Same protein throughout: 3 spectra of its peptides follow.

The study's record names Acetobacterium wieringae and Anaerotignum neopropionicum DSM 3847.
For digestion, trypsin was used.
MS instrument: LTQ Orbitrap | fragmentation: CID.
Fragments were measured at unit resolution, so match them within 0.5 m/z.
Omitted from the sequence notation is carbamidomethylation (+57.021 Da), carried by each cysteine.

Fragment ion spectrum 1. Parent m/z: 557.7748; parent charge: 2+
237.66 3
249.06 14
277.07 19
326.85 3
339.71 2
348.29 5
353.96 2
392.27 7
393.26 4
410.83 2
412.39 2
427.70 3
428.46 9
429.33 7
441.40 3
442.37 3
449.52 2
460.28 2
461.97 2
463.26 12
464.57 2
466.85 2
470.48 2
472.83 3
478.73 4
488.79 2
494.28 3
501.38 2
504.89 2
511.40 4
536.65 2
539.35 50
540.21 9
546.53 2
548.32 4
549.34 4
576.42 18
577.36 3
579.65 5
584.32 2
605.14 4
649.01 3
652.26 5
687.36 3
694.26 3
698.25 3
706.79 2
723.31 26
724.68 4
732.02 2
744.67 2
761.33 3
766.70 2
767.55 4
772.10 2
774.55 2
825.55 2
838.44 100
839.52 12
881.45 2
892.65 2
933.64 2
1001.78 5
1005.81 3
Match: LYDFIDNSK, probability 99%
Explained peaks: 348.29: y3 +NSK, 463.26: y4 +D, 576.42: y5 +I, 723.31: y6 +F, 838.44: y7 +D, 501.38: y8++ +Y, 277.07: b2 +LY, 392.27: b3 +D, 539.35: b4 +F, 767.55: b6 +ID, 881.45: b7 +N, 540.21: b4 isotope, 577.36: y5 isotope, 839.52: y7 isotope

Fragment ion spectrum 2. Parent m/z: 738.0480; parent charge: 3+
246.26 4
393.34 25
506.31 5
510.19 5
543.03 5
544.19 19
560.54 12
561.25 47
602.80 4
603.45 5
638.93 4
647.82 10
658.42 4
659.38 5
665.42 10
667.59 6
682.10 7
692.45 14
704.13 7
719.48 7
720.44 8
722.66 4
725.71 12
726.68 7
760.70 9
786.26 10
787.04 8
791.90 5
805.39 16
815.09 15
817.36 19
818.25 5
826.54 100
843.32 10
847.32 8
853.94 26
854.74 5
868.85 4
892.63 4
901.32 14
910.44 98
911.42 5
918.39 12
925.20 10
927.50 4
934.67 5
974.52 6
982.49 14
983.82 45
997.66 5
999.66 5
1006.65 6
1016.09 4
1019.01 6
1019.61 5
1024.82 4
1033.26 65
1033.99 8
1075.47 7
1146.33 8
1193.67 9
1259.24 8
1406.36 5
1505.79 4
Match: SLM[+15.9949]NVPFITGSDELDALFVK, probability 99%
Explained peaks: 246.26: y2 +VK, 393.34: y3 +F, 506.31: y4 +L, 692.45: y6 +DA, 934.67: y8 +EL, 1193.67: y11 +GSD, 647.82: y12++ +T, 826.54: y15++ +PFI, 1006.65: y18++ +M[+15.9949]NV, 561.25: b5, 658.42: b6 +P, 918.39: b8 +FI, 1019.61: b9 +T, 760.70: b14++, 853.94: b16++ +DA, 910.44: b17++ +L, 983.82: b18++ +F, 1033.26: b19++ +V, 638.93: y12-H2O++, 817.36: y15-H2O++, 997.66: y18-H2O++, 544.19: b5-NH3, 805.39: y7 or b7, 901.32: b8-NH3 or b17-H2O++

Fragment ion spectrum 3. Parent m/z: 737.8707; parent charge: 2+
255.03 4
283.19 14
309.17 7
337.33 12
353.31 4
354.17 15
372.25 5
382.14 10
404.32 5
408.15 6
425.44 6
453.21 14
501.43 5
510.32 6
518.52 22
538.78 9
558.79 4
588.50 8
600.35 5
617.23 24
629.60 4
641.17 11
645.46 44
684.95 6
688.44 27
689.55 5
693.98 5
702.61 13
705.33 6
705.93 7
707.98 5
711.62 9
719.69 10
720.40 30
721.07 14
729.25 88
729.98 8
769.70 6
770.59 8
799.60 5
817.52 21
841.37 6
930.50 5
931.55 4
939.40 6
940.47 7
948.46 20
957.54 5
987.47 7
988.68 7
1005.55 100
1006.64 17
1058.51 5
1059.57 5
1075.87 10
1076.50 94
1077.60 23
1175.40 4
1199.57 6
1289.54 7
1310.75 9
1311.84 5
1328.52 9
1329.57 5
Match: ANGGVAGMEAVNKEK, probability 99%
Explained peaks: 404.32: y3 +KEK, 518.52: y4 +N, 617.23: y5 +V, 688.44: y6 +A, 817.52: y7 +E, 948.46: y8 +M, 1005.55: y9 +G, 1076.50: y10 +A, 538.78: y10++, 588.50: y11++ +V, 1289.54: y13 +GG, 645.46: y13++, 702.61: y14++ +N, 957.54: b11, 1199.57: b13 +NK, 1328.52: b14 +E, 930.50: y8-H2O, 987.47: y9-H2O, 1058.51: y10-H2O, 1059.57: y10-NH3, 283.19: b4-NH3, 382.14: b5-NH3, 453.21: b6-NH3, 510.32: b7-NH3, 641.17: b8-NH3, 841.37: b10-NH3, 939.40: b11-H2O, 940.47: b11-NH3, 1310.75: b14-H2O, 729.25: precursor-H2O++, 689.55: y6 isotope, 1006.64: y9 isotope, 1077.60: y10 isotope, 1311.84: b14-H2O isotope, 1329.57: b14 isotope

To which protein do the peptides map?
Phosphoserine aminotransferase (serC, A0A1F2PKG2, Acetobacterium wieringae).

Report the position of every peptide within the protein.
ANGGVAGMEAVNKEK (258-272), LYDFIDNSK (276-284), SLMNVPFITGSDELDALFVK (296-315).

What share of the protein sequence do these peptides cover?
Coverage by residue: 44 of 362 (12%).